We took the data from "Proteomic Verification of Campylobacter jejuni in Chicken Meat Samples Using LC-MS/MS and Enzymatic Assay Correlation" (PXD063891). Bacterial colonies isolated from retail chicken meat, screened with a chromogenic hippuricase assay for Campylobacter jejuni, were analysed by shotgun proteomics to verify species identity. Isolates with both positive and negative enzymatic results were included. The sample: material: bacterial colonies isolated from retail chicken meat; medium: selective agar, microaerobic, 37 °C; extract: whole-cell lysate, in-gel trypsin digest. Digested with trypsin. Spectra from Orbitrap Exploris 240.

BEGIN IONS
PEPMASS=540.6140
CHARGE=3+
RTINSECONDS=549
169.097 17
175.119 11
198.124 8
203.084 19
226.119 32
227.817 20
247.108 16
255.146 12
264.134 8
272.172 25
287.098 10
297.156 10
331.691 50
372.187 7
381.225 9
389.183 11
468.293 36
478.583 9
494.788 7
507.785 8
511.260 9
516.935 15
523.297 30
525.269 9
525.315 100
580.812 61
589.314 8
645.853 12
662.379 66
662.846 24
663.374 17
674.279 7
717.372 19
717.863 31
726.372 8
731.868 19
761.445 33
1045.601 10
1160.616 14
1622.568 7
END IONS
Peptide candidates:
1. APQYN(deam)GGGIVHGPVPR [99%]
Molecular formula: C72H110N22O21 | Monoisotopic mass: 1618.8216 Da | Precursor error: -0.9 ppm | Bonds covered: 12 of 15 | Measured neutral mass: 1618.820 Da | Order not fixed by the main ion series: G7-I9, P13-V14
Fragment matches: y(1)+ = 175.119, y(2)+ = 272.172, y(4)+ = 468.293, y(5)+ = 525.315, y(6)+ = 662.379, y(6)++ = 331.691, y(7)+ = 761.445, y(7)++ = 381.225, y(10)++ = 494.788, y(11)++ = 523.297, y(12)+ = 1160.616, y(12)++ = 580.812, y(14)++ = 726.372, y(15)+++ = 516.935, b(2)+ = 169.097, b(3)+ = 297.156, y(2)-NH3+ = 255.146, y(14)-NH3++ = 717.863, internal PQ-CO = 198.124, internal PQ = 226.119, internal N(deam)GGG = 287.098, internal PQY = 389.183